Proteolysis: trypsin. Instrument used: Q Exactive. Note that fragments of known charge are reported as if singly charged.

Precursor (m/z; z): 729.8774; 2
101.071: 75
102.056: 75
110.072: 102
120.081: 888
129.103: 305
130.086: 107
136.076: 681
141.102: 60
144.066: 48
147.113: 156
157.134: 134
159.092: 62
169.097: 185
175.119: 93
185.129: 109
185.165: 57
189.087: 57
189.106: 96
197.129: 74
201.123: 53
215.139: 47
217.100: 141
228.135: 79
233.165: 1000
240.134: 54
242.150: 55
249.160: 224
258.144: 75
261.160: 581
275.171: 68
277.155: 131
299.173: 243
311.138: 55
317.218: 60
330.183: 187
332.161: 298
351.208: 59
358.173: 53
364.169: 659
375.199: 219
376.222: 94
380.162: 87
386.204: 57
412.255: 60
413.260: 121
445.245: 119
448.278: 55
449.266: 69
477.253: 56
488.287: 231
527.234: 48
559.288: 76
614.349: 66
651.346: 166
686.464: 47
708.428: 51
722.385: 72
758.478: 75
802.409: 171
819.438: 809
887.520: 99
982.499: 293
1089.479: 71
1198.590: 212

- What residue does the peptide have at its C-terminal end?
  That is lysine (K).

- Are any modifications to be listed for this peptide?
  No, none to report.

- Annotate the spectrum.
  147.113,y1
375.199,y3
488.287,y4
651.346,y5
722.385,y6
819.438,y7
982.499,y8
261.160,b2
364.169,b3
477.253,b4
1198.590,b10
129.103,y1-H2O
130.086,y1-NH3
358.173,y3-NH3
802.409,y7-NH3
233.165,a2
141.102,int PA-CO
169.097,int PA
189.106,int IC-CO
217.100,int IC
228.135,int LN
249.160,int IY-CO
277.155,int IY
330.183,int ICI
332.161,int YPA
380.162,int CIY
445.245,int IYPA
559.288,int PAYLN
120.081,immonium F
136.076,immonium Y

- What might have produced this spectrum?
  * FICIYPAYLNNK, high

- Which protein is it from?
  Signal recognition particle 19 kDa protein (SRP19, P09132), residues 15 to 26.

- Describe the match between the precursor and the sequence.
  m/z (calc) = 729.8761; error = +1.7 ppm.

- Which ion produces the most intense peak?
  The peak at m/z 233.165 is the ion a2, which here means the first 2 residues (FI), charge 1+, minus CO.

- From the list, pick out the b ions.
  b2, b3, b4 and b10.